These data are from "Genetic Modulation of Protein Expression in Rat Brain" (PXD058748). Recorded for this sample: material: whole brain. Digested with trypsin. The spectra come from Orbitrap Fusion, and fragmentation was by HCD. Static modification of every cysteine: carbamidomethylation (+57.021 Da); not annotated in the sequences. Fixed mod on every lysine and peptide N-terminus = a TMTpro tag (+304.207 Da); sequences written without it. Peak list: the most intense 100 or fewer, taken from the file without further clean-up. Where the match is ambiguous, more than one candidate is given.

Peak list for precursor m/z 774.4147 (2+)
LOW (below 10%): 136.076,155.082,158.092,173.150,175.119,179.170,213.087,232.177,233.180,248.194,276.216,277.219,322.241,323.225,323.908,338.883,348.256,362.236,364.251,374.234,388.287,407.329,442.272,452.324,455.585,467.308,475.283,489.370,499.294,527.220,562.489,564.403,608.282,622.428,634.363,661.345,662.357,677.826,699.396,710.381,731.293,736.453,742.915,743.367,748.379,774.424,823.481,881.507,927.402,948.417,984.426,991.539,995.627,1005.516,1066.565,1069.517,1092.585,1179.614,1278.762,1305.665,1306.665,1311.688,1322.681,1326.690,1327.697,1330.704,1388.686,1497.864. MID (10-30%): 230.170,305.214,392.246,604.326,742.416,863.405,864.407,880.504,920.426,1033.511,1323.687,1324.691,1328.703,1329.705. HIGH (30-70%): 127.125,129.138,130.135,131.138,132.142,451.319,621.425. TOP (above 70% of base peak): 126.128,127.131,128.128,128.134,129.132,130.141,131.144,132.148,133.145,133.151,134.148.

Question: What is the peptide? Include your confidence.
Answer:
* SM[+15.9949]EGSDGIK - very strong

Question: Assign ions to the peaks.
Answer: 126.128: reporter | 127.125: reporter | 127.131: reporter | 128.128: reporter | 128.134: reporter | 129.132: reporter | 129.138: reporter | 130.135: reporter | 130.141: reporter | 131.138: reporter | 131.144: reporter | 132.142: reporter | 132.148: reporter | 133.145: reporter | 133.151: reporter | 134.148: reporter | 305.214: tag ion | 364.251: a1 | 392.246: b1 | 451.319: y1 | 452.324: y1 13C | 475.283: b2-CH4SO | 564.403: y2 | 604.326: b3-CH4SO | 621.425: y3 | 622.428: y3 13C | 661.345: b4-CH4SO | 736.453: y4 | 742.416: precursor-CH4SO 2+ | 742.915: precursor-CH4SO 2+ 13C | 748.379: b5-CH4SO | 823.481: y5 | 863.405: b6-CH4SO | 864.407: b6-CH4SO 13C | 880.504: y6 | 881.507: y6 13C | 920.426: b7-CH4SO | 927.402: b6 | 984.426: b7 | 991.539: y7-H2O | 1033.511: b8-CH4SO | 1092.585: y8-CH4SO